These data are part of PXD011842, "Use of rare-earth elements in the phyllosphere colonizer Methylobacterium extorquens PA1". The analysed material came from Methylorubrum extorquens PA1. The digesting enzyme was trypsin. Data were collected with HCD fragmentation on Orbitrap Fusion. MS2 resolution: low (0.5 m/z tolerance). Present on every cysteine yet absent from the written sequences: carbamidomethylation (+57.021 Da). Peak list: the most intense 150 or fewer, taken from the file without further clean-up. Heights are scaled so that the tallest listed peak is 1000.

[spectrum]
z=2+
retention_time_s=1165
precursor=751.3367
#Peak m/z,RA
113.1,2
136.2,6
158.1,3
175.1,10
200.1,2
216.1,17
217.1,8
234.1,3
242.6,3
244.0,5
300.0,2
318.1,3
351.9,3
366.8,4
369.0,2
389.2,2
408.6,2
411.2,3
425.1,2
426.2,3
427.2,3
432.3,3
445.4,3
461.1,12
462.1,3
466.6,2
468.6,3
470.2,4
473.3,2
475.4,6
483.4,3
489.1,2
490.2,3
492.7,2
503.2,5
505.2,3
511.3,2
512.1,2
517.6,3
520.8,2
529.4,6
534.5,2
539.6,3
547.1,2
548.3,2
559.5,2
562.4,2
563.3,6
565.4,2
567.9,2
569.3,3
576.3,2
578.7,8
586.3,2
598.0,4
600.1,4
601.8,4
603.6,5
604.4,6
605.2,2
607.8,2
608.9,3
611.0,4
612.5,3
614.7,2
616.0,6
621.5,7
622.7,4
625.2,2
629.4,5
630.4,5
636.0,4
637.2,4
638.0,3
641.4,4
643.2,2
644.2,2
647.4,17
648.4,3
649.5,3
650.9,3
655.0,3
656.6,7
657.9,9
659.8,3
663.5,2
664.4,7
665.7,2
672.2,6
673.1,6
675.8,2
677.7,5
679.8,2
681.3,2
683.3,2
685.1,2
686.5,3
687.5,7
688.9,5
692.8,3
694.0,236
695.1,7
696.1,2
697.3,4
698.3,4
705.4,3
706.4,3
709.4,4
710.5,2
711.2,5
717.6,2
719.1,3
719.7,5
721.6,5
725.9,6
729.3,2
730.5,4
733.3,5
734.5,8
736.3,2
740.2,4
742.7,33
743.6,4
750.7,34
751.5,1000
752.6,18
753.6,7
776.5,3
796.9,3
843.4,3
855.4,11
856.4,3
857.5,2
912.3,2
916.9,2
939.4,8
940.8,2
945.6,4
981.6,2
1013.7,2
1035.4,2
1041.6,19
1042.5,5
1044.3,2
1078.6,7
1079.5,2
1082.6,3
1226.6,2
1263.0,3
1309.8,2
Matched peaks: 175.1 (y1 +R), 647.4 (y6), 939.4 (y8 +YE), 694.0 (y12^2), 244.0 (b3 +DGA), 563.3 (b5 +YR), 855.4 (b7 +YE), 1041.6 (b9 +GE), 629.4 (y6-H2O), 1078.6 (y9-NH3), 216.1 (a3), 742.7 (prec-H2O^2), 136.2 (imm Y), 648.4 (y6 13C), 856.4 (b7 13C), 1042.5 (b9 13C), 1079.5 (y9-NH3 13C)
Possible peptides:
1. DGAYRYEGEGQTR, 99%
Modifications: none
Theoretical neutral mass: 1500.6593 Da
Precursor mass error: -0.3 ppm
Bond coverage: 6 of 12
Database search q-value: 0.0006
Organism: Methylorubrum extorquens
Order taken from the database: G2-A3, Y4-R5, Y6-E7, G8-E9, G10-T12